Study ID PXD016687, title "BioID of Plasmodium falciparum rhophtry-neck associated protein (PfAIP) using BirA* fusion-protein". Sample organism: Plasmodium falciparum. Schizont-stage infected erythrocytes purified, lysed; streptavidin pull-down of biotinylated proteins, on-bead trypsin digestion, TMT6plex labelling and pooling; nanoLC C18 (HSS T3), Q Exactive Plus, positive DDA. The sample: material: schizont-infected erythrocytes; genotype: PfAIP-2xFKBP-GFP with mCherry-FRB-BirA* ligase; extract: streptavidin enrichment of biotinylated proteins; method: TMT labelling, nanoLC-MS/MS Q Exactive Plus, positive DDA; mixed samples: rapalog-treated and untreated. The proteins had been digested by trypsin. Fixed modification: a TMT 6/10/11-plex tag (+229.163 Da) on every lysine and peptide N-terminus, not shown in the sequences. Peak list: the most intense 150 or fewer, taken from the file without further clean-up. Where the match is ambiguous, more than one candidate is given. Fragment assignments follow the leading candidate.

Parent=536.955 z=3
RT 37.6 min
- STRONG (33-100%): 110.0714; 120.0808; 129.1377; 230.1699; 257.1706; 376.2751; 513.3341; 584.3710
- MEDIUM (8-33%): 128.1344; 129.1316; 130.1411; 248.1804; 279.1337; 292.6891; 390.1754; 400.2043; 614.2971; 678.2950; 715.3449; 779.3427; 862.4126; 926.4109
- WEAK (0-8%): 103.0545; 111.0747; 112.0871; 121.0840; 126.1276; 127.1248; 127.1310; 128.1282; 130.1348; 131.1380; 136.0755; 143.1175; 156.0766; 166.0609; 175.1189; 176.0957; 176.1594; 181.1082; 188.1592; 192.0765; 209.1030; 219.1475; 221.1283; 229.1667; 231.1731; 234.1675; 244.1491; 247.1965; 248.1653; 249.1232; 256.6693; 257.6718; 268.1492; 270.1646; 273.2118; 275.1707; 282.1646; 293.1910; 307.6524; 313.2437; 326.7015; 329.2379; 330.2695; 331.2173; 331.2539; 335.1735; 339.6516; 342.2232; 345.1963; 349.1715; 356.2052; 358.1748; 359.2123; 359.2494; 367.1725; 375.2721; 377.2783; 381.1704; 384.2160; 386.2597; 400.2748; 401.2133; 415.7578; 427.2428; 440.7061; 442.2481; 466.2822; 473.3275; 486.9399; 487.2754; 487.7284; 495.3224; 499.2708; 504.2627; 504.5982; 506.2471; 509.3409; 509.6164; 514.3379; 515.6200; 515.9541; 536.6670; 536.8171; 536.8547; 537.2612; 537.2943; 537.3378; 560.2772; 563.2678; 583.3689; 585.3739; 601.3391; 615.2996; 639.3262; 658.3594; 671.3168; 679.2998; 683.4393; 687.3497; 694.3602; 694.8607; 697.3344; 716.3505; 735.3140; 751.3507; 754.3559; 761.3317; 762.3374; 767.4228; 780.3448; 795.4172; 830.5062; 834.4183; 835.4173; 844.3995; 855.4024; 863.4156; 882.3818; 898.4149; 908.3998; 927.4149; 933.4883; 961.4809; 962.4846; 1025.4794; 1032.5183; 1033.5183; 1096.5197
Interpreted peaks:
m/z 376.2751: y1 +K
m/z 513.3341: y2 +H
m/z 257.1706: y2^2+
m/z 584.3710: y3 +A
m/z 292.6891: y3^2+
m/z 683.4393: y4 +V
m/z 342.2232: y4^2+
m/z 830.5062: y5 +F
m/z 415.7578: y5^2+
m/z 466.2822: y6^2+ +T
m/z 359.2123: b1 +E
m/z 506.2471: b2 +M[Oxidation]
m/z 563.2678: b3 +G
m/z 678.2950: b4 +D
m/z 779.3427: b5 +T
m/z 926.4109: b6 +F
m/z 1025.4794: b7 +V
m/z 1096.5197: b8 +A
m/z 359.2494: y1-NH3
m/z 495.3224: y2-H2O
m/z 442.2481: b2-CH4SO
m/z 499.2708: b3-CH4SO
m/z 614.2971: b4-CH4SO
m/z 715.3449: b5-CH4SO
m/z 761.3317: b5-H2O
m/z 862.4126: b6-CH4SO
m/z 908.3998: b6-H2O
m/z 961.4809: b7-CH4SO
m/z 1032.5183: b8-CH4SO
m/z 331.2173: a1
m/z 751.3507: a5
m/z 898.4149: a6
m/z 515.6200: prec-CH4SO^3+
m/z 181.1082: internal AH-CO
m/z 209.1030: internal AH
m/z 221.1283: internal TF-CO
m/z 249.1232: internal TF
m/z 110.0714: Imm-H
m/z 120.0808: Imm-F
m/z 230.1699: tag ion
m/z 126.1276: reporter
m/z 127.1248: reporter
m/z 127.1310: reporter
m/z 128.1282: reporter
m/z 128.1344: reporter
m/z 129.1316: reporter
m/z 129.1377: reporter
m/z 130.1348: reporter
m/z 130.1411: reporter
m/z 131.1380: reporter
m/z 111.0747: Imm-H isotope
m/z 121.0840: Imm-F isotope
m/z 231.1731: tag ion isotope
m/z 257.6718: y2^2+ isotope
m/z 293.1910: y3^2+ isotope
m/z 377.2783: y1 isotope
m/z 514.3379: y2 isotope
m/z 515.9541: prec-CH4SO^3+ isotope
m/z 585.3739: y3 isotope
m/z 615.2996: b4-CH4SO isotope
m/z 679.2998: b4 isotope
m/z 716.3505: b5-CH4SO isotope
m/z 762.3374: b5-H2O isotope
m/z 780.3448: b5 isotope
m/z 863.4156: b6-CH4SO isotope
m/z 927.4149: b6 isotope
m/z 962.4846: b7-CH4SO isotope
m/z 1033.5183: b8-CH4SO isotope
Best hit: EM[Oxidation]GDTFVAHK
Probability: 0.99
Theoretical neutral mass: 1607.8383 Da | Matched intensity: 78% | Bond coverage: 9 of 9 | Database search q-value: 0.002 | Precursor neutral mass: 1607.843 Da